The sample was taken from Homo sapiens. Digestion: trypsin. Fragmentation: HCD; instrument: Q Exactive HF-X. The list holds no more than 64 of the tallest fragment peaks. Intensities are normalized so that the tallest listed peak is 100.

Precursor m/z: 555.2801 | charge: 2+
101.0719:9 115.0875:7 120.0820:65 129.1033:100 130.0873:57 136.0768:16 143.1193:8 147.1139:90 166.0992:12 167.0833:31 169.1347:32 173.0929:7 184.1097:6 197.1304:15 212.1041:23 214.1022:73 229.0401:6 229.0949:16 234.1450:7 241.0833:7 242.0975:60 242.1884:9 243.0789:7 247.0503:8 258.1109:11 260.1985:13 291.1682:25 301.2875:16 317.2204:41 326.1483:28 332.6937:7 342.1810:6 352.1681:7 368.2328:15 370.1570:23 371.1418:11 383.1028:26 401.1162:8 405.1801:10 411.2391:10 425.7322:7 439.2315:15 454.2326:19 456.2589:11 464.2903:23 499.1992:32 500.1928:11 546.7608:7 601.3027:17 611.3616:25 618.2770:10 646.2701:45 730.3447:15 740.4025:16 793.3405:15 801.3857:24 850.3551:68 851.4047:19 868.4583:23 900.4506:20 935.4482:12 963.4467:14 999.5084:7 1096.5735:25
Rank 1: no reliable match
Neutral mass: 1108.546 Da